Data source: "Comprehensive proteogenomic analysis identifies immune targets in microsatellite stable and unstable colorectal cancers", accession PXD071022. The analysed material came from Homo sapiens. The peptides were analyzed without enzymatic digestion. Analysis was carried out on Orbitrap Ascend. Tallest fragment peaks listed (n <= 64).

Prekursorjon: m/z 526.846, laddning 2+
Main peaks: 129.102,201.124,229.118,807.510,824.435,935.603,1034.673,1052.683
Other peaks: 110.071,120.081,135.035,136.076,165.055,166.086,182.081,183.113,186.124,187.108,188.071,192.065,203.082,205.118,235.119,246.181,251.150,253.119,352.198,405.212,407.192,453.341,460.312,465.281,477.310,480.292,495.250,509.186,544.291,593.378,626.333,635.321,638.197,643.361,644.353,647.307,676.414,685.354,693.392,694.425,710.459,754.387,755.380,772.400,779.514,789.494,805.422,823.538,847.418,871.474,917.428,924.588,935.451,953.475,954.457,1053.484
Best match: KTIHLTLKV - 0.99
Mods: none
Share of listed intensity explained: 38%
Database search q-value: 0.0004
From protein: Ubiquitin D (UBD, O15205)
Organism: Homo sapiens
Labelled peaks: 246.181: y2; 460.312: y4; 710.459: y6; 823.538: y7; 924.588: y8; 480.292: b4; 593.378: b5; 694.425: b6; 807.510: b7; 935.603: b8; 676.414: b6-18; 789.494: b7-18; 779.514: a7; 1052.683: precursor; 110.071: H immonium
Probable second peptide in the scan: VEMGKVQVY, charge 2, m/z 526.78; its peaks: 182.081: y1; 229.118: b2; 693.392: y6; 772.400: b7; 824.435: y7; 871.474: b8; 953.475: y8